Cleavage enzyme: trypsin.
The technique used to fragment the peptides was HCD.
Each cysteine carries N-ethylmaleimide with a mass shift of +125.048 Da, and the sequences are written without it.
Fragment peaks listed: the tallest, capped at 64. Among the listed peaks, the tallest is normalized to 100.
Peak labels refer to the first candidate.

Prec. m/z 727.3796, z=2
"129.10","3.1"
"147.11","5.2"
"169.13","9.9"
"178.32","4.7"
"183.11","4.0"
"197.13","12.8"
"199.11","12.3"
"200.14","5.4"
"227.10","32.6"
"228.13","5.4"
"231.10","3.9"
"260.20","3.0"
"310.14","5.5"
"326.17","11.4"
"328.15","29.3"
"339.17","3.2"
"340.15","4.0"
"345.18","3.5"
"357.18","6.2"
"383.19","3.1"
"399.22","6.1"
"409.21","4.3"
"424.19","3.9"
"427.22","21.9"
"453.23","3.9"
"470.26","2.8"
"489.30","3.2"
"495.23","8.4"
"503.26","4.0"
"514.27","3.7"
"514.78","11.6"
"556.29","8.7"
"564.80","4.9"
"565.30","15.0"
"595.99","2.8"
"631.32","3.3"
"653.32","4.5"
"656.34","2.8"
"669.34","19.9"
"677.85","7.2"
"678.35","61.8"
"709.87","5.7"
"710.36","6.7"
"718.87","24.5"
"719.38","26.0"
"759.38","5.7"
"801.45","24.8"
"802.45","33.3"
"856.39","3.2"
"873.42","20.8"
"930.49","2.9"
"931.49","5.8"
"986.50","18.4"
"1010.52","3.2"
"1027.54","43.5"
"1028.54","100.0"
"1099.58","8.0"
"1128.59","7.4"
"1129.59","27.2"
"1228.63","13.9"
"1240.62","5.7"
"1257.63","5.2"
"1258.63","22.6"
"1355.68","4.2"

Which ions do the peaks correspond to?
147.11  y1+ +K
260.20  y2+ +L
489.30  y4+ +TQ
801.45  y7+ +PSQ
930.49  y8+ +E
1027.54  y9+ +P
514.27  y9++
1128.59  y10+ +T
564.80  y10++
1257.63  y11+ +E
677.85  y12++ +P
197.13  b2+ +VP
326.17  b3+ +E
427.22  b4+ +T
653.32  b6+ +PE
129.10  y1-H2O+
1010.52  y9-NH3+
1240.62  y11-NH3+
409.21  b4-H2O+
169.13  a2+
399.22  a4+
310.14  int. PET-H2O
328.15  int. PET

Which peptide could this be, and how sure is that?
#1 VPETPEPSQTQLK, 0.99

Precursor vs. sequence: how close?
Error in ppm: -0.9 (calculated m/z 727.3803).